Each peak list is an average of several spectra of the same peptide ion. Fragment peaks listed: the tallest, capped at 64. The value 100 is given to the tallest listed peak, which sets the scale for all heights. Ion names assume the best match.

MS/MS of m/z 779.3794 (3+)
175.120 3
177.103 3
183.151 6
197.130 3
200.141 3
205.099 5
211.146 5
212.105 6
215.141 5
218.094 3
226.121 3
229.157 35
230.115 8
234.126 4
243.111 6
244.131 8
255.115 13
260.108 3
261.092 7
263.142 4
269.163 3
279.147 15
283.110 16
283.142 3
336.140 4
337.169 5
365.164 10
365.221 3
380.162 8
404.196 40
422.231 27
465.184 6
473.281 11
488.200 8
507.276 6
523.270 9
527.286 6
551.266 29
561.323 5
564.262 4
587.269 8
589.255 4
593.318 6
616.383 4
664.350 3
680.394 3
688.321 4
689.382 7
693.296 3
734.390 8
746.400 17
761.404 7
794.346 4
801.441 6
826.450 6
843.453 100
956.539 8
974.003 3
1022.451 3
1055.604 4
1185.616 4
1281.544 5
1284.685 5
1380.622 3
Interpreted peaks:
y2 263.142
y5 561.323
y7 689.382
y8 746.400
y9 843.453
y9^2 422.231
y10 956.539
y11 1055.604
b2 205.099
b3 336.140
b4 465.184
b6 693.296
b7 794.346
b9 1022.451
b11 1281.544
b12 1380.622
a2 177.103
int PGG 212.105
int PGGA 283.142
int PMMQ 488.200
int PMMQV 587.269
Peptide call: GFMEVETPMMQVIPGGAAARPF, high, 99%
Chemical formula: C104H162N26O29S3
Theoretical neutral mass: 2335.1163 Da
Share of listed intensity explained: 40%

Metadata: Source organism: Escherichia coli. Fragmentation method: HCD.